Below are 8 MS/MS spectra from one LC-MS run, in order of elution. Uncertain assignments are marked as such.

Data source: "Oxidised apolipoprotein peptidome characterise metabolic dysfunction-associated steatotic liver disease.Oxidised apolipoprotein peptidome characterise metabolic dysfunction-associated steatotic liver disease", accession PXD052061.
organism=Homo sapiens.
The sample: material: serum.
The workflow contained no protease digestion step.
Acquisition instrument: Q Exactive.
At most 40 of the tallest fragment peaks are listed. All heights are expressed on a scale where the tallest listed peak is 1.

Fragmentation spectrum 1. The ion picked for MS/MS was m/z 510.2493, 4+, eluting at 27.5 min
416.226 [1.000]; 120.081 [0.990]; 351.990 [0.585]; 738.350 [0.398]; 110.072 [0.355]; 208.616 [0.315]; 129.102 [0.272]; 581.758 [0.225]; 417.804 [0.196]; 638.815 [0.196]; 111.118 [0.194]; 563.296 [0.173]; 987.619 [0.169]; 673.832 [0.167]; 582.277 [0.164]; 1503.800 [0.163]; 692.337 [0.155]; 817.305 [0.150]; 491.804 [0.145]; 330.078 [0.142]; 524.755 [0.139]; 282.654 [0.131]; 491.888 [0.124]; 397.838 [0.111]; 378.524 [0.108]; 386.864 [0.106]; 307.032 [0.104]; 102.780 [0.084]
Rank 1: NTKESSSHHPGIAEFPSRG (confidence 60%)
Observed mass: 2036.968 Da
Identified fragments:
416.226 [1.000] "y4"; 120.081 [0.990] "immonium F"; 351.990 [0.585] "unknown"; 738.350 [0.398] "b14++"; 110.072 [0.355] "immonium H"; 208.616 [0.315] "y4++"; 129.102 [0.272] "unknown"; 581.758 [0.225] "unknown"; 417.804 [0.196] "unknown"; 638.815 [0.196] "unknown"; 111.118 [0.194] "unknown"; 563.296 [0.173] "y5"; 987.619 [0.169] "unknown"; 673.832 [0.167] "b13++"; 582.277 [0.164] "unknown"; 1503.800 [0.163] "unknown"; 692.337 [0.155] "y6"; 817.305 [0.150] "unknown"; 491.804 [0.145] "unknown"; 330.078 [0.142] "unknown"; 524.755 [0.139] "unknown"; 282.654 [0.131] "unknown"; 491.888 [0.124] "unknown"; 397.838 [0.111] "unknown"; 378.524 [0.108] "unknown"; 386.864 [0.106] "unknown"; 307.032 [0.104] "unknown"; 102.780 [0.084] "unknown"

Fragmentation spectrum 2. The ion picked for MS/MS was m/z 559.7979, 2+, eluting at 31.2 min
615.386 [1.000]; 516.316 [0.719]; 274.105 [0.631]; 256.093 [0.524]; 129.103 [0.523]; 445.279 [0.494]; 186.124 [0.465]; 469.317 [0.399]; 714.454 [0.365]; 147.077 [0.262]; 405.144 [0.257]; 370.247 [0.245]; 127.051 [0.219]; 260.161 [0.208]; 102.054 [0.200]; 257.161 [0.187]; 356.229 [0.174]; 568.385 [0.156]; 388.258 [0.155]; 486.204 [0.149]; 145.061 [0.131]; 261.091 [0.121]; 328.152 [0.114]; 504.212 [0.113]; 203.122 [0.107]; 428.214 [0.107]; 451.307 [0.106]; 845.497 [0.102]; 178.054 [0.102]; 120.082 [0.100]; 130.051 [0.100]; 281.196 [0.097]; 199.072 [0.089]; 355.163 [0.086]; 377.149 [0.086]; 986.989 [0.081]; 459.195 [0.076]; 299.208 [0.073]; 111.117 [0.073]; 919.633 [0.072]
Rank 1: GSEMVVAGKLQ (confidence 99%)
PTMs: none | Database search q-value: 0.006 | Observed mass: 1117.581 Da | Residues whose order the peaks leave open: G1-S2
Identified fragments:
615.386 [1.000] "y6"; 516.316 [0.719] "y5"; 274.105 [0.631] "b3"; 256.093 [0.524] "b3-H2O"; 129.103 [0.523] "unknown"; 445.279 [0.494] "y4"; 186.124 [0.465] "internal-GK"; 469.317 [0.399] "unknown"; 714.454 [0.365] "y7"; 147.077 [0.262] "y1"; 405.144 [0.257] "b4"; 370.247 [0.245] "y3-H2O"; 127.051 [0.219] "b2-H2O"; 260.161 [0.208] "y2"; 102.054 [0.200] "immonium E"; 257.161 [0.187] "internal-AGK"; 356.229 [0.174] "internal-VAGK"; 568.385 [0.156] "unknown"; 388.258 [0.155] "y3"; 486.204 [0.149] "b5-H2O"; 145.061 [0.131] "b2"; 261.091 [0.121] "internal-EM"; 328.152 [0.114] "unknown"; 504.212 [0.113] "b5"; 203.122 [0.107] "unknown"; 428.214 [0.107] "unknown"; 451.307 [0.106] "unknown"; 845.497 [0.102] "y8"; 178.054 [0.102] "unknown"; 120.082 [0.100] "unknown"; 130.051 [0.100] "y1-NH3"; 281.196 [0.097] "unknown"; 199.072 [0.089] "unknown"; 355.163 [0.086] "unknown"; 377.149 [0.086] "a4"; 986.989 [0.081] "unknown"; 459.195 [0.076] "unknown"; 299.208 [0.073] "internal-GKL"; 111.117 [0.073] "unknown"; 919.633 [0.072] "unknown"

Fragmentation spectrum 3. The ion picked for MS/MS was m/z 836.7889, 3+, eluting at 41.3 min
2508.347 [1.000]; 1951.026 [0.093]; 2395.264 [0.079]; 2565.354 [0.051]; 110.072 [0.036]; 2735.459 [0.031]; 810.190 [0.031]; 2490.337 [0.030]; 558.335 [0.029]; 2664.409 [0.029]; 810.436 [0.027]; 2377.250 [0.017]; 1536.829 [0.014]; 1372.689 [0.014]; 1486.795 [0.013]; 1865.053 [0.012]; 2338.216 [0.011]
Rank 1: ISASAEELRQRLAPLAEDVRGNL (confidence 60%)
Observed mass: 2507.345 Da
Identified fragments:
2508.347 [1.000] "p"; 1951.026 [0.093] "b18"; 2395.264 [0.079] "y22"; 2565.354 [0.051] "unknown"; 110.072 [0.036] "unknown"; 2735.459 [0.031] "unknown"; 810.190 [0.031] "unknown"; 2490.337 [0.030] "unknown"; 558.335 [0.029] "y5"; 2664.409 [0.029] "unknown"; 810.436 [0.027] "unknown"; 2377.250 [0.017] "b22"; 1536.829 [0.014] "unknown"; 1372.689 [0.014] "unknown"; 1486.795 [0.013] "unknown"; 1865.053 [0.012] "unknown"; 2338.216 [0.011] "unknown"

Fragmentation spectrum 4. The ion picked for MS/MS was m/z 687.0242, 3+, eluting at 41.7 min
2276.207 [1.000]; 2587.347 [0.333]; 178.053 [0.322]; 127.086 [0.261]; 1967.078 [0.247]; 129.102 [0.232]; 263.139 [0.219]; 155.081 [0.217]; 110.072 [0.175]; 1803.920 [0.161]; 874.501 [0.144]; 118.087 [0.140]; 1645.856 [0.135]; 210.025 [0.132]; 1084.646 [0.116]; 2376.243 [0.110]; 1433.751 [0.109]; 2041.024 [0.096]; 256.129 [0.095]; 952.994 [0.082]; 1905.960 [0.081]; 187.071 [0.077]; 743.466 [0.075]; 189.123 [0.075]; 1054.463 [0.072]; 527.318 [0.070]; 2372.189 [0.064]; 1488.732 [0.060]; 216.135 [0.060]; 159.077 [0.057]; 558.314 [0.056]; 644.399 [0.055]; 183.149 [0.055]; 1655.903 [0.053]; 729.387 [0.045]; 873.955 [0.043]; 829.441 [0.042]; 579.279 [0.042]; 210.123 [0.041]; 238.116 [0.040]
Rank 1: GPTGTGESKC(cam)PLMVKVLDAV (confidence 99%)
PTMs: carbamidomethylation on C10 | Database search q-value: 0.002 | Observed mass: 2058.051 Da | Residues whose order the peaks leave open: G1-P2, G6-C10, P11-L12, K15-D18
Identified fragments:
2276.207 [1.000] "unknown"; 2587.347 [0.333] "unknown"; 178.053 [0.322] "unknown"; 127.086 [0.261] "a2"; 1967.078 [0.247] "unknown"; 129.102 [0.232] "unknown"; 263.139 [0.219] "unknown"; 155.081 [0.217] "b2"; 110.072 [0.175] "unknown"; 1803.920 [0.161] "y17"; 874.501 [0.144] "y8"; 118.087 [0.140] "y1"; 1645.856 [0.135] "y15"; 210.025 [0.132] "unknown"; 1084.646 [0.116] "y10"; 2376.243 [0.110] "unknown"; 1433.751 [0.109] "unknown"; 2041.024 [0.096] "unknown"; 256.129 [0.095] "b3"; 952.994 [0.082] "y18++"; 1905.960 [0.081] "unknown"; 187.071 [0.077] "unknown"; 743.466 [0.075] "y7"; 189.123 [0.075] "y2"; 1054.463 [0.072] "b11-H2O"; 527.318 [0.070] "unknown"; 2372.189 [0.064] "unknown"; 1488.732 [0.060] "unknown"; 216.135 [0.060] "unknown"; 159.077 [0.057] "unknown"; 558.314 [0.056] "unknown"; 644.399 [0.055] "y6"; 183.149 [0.055] "unknown"; 1655.903 [0.053] "unknown"; 729.387 [0.045] "unknown"; 873.955 [0.043] "y16++"; 829.441 [0.042] "unknown"; 579.279 [0.042] "unknown"; 210.123 [0.041] "unknown"; 238.116 [0.040] "b3-H2O"

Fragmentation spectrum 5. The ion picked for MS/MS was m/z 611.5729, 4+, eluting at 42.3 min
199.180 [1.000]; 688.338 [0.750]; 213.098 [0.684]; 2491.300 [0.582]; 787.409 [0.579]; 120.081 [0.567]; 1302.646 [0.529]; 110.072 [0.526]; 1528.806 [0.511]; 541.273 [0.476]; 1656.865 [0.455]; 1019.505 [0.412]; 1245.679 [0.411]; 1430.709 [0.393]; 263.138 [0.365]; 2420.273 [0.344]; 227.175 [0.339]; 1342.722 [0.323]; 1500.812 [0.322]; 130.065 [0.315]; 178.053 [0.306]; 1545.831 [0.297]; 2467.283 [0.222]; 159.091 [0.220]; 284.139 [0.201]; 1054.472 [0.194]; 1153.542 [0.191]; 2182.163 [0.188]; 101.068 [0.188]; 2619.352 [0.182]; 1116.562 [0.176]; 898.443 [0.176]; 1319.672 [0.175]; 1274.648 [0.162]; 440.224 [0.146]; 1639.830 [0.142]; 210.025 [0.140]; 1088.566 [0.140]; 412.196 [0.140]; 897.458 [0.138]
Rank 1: IIGGQKAKMGNFPWQVFTNIHG (confidence 90%)
PTMs: none | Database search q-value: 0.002 | Observed mass: 2442.262 Da | Residues whose order the peaks leave open: G3-F12, N19-I20, H21-G22
Identified fragments:
199.180 [1.000] "a2"; 688.338 [0.750] "y6"; 213.098 [0.684] "y2"; 2491.300 [0.582] "unknown"; 787.409 [0.579] "y7"; 120.081 [0.567] "immonium F"; 1302.646 [0.529] "unknown"; 110.072 [0.526] "immonium H"; 1528.806 [0.511] "b14"; 541.273 [0.476] "y5"; 1656.865 [0.455] "b15"; 1019.505 [0.412] "unknown"; 1245.679 [0.411] "b12"; 1430.709 [0.393] "unknown"; 263.138 [0.365] "unknown"; 2420.273 [0.344] "unknown"; 227.175 [0.339] "b2"; 1342.722 [0.323] "b13"; 1500.812 [0.322] "a14"; 130.065 [0.315] "unknown"; 178.053 [0.306] "unknown"; 1545.831 [0.297] "unknown"; 2467.283 [0.222] "unknown"; 159.091 [0.220] "immonium W"; 284.139 [0.201] "internal-PW"; 1054.472 [0.194] "unknown"; 1153.542 [0.191] "unknown"; 2182.163 [0.188] "unknown"; 101.068 [0.188] "unknown"; 2619.352 [0.182] "unknown"; 1116.562 [0.176] "unknown"; 898.443 [0.176] "y8-NH3"; 1319.672 [0.175] "unknown"; 1274.648 [0.162] "unknown"; 440.224 [0.146] "y4"; 1639.830 [0.142] "b15-NH3"; 210.025 [0.140] "unknown"; 1088.566 [0.140] "unknown"; 412.196 [0.140] "internal-PWQ"; 897.458 [0.138] "y8-H2O"

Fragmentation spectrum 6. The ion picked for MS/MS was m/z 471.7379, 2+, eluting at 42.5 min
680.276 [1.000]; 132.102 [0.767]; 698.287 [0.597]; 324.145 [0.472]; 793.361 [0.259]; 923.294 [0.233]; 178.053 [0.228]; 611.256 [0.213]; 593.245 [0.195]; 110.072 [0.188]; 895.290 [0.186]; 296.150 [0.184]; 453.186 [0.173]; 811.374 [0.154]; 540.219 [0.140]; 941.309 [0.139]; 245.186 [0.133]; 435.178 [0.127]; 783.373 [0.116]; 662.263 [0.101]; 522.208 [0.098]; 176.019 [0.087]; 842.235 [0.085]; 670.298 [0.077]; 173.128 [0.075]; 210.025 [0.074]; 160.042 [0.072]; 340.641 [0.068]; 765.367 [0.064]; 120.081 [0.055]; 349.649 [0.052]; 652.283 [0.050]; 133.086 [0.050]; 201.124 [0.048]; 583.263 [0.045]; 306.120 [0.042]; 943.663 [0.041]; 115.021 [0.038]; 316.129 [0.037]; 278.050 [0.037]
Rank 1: HWESASLL (confidence 95%)
PTMs: none | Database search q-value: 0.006 | Observed mass: 941.461 Da | Residues whose order the peaks leave open: H1-W2
Identified fragments:
680.276 [1.000] "b6-H2O"; 132.102 [0.767] "y1"; 698.287 [0.597] "b6"; 324.145 [0.472] "b2"; 793.361 [0.259] "b7-H2O"; 923.294 [0.233] "unknown"; 178.053 [0.228] "unknown"; 611.256 [0.213] "b5"; 593.245 [0.195] "b5-H2O"; 110.072 [0.188] "immonium H"; 895.290 [0.186] "unknown"; 296.150 [0.184] "a2"; 453.186 [0.173] "b3"; 811.374 [0.154] "b7"; 540.219 [0.140] "b4"; 941.309 [0.139] "unknown"; 245.186 [0.133] "y2"; 435.178 [0.127] "b3-H2O"; 783.373 [0.116] "a7"; 662.263 [0.101] "unknown"; 522.208 [0.098] "b4-H2O"; 176.019 [0.087] "unknown"; 842.235 [0.085] "unknown"; 670.298 [0.077] "unknown"; 173.128 [0.075] "internal-SL-CO"; 210.025 [0.074] "unknown"; 160.042 [0.072] "unknown"; 340.641 [0.068] "b6-H2O++"; 765.367 [0.064] "unknown"; 120.081 [0.055] "unknown"; 349.649 [0.052] "b6++"; 652.283 [0.050] "unknown"; 133.086 [0.050] "unknown"; 201.124 [0.048] "internal-SL"; 583.263 [0.045] "a5"; 306.120 [0.042] "unknown"; 943.663 [0.041] "unknown"; 115.021 [0.038] "unknown"; 316.129 [0.037] "internal-WE"; 278.050 [0.037] "unknown"

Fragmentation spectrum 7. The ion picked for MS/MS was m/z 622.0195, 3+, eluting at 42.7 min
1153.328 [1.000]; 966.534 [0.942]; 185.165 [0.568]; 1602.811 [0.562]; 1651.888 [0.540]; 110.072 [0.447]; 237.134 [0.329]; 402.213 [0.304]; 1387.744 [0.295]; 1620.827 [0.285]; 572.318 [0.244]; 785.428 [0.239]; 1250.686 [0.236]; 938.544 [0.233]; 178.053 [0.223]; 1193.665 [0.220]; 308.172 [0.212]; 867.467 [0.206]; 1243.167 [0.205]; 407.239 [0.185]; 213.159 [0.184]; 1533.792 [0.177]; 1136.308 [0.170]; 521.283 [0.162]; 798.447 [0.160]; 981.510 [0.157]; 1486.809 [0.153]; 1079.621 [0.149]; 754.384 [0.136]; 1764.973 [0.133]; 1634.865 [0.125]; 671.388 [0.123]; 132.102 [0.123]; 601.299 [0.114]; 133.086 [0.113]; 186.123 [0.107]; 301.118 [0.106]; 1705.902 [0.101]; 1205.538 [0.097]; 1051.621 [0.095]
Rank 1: VLDAVRGSPAINVAVHVF (confidence 90%)
PTMs: none | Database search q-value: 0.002 | Observed mass: 1863.037 Da | Residues whose order the peaks leave open: D3-S8, P9-A10, A14-V15, H16-F18
Identified fragments:
1153.328 [1.000] "unknown"; 966.534 [0.942] "b10"; 185.165 [0.568] "a2"; 1602.811 [0.562] "unknown"; 1651.888 [0.540] "y16"; 110.072 [0.447] "immonium H"; 237.134 [0.329] "internal-VH"; 402.213 [0.304] "y3"; 1387.744 [0.295] "unknown"; 1620.827 [0.285] "unknown"; 572.318 [0.244] "y5"; 785.428 [0.239] "y7"; 1250.686 [0.236] "unknown"; 938.544 [0.233] "a10"; 178.053 [0.223] "unknown"; 1193.665 [0.220] "b12"; 308.172 [0.212] "internal-AVH"; 867.467 [0.206] "unknown"; 1243.167 [0.205] "unknown"; 407.239 [0.185] "internal-VAVH"; 213.159 [0.184] "b2"; 1533.792 [0.177] "unknown"; 1136.308 [0.170] "unknown"; 521.283 [0.162] "unknown"; 798.447 [0.160] "b8"; 981.510 [0.157] "unknown"; 1486.809 [0.153] "unknown"; 1079.621 [0.149] "b11"; 754.384 [0.136] "unknown"; 1764.973 [0.133] "y17"; 1634.865 [0.125] "y16-NH3"; 671.388 [0.123] "y6"; 132.102 [0.123] "unknown"; 601.299 [0.114] "unknown"; 133.086 [0.113] "unknown"; 186.123 [0.107] "unknown"; 301.118 [0.106] "unknown"; 1705.902 [0.101] "unknown"; 1205.538 [0.097] "unknown"; 1051.621 [0.095] "a11"

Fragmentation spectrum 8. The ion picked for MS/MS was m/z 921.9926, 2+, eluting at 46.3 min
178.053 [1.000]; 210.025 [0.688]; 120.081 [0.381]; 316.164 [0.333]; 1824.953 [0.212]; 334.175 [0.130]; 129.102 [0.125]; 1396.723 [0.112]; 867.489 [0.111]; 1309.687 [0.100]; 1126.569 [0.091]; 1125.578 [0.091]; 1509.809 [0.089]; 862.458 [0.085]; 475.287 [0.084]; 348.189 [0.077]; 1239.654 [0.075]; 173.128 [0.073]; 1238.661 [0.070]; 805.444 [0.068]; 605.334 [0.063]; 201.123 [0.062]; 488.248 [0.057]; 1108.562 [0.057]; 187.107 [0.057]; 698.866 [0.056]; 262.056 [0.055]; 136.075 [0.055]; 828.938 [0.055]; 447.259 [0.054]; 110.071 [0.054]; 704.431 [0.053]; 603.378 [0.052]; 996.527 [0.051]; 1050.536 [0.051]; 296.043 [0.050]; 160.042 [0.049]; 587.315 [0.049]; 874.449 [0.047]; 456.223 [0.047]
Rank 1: VSFLSALEEYTKKLNT (confidence 99%)
PTMs: none | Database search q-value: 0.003 | Observed mass: 1841.971 Da | Residues whose order the peaks leave open: V1-S2, K13-L14
Identified fragments:
178.053 [1.000] "unknown"; 210.025 [0.688] "unknown"; 120.081 [0.381] "immonium F"; 316.164 [0.333] "b3-H2O"; 1824.953 [0.212] "unknown"; 334.175 [0.130] "b3"; 129.102 [0.125] "unknown"; 1396.723 [0.112] "y12"; 867.489 [0.111] "y7"; 1309.687 [0.100] "y11"; 1126.569 [0.091] "unknown"; 1125.578 [0.091] "y9"; 1509.809 [0.089] "y13"; 862.458 [0.085] "b15++"; 475.287 [0.084] "y4"; 348.189 [0.077] "internal-SFL"; 1239.654 [0.075] "y10 13C"; 173.128 [0.073] "internal-LS-CO"; 1238.661 [0.070] "y10"; 805.444 [0.068] "b14++"; 605.334 [0.063] "b6"; 201.123 [0.062] "internal-LS"; 488.248 [0.057] "unknown"; 1108.562 [0.057] "y9-NH3"; 187.107 [0.057] "b2"; 698.866 [0.056] "y12++"; 262.056 [0.055] "unknown"; 136.075 [0.055] "immonium Y"; 828.938 [0.055] "y14++"; 447.259 [0.054] "b4"; 110.071 [0.054] "unknown"; 704.431 [0.053] "y6"; 603.378 [0.052] "y5"; 996.527 [0.051] "y8"; 1050.536 [0.051] "unknown"; 296.043 [0.050] "unknown"; 160.042 [0.049] "unknown"; 587.315 [0.049] "b6-H2O"; 874.449 [0.047] "unknown"; 456.223 [0.047] "unknown"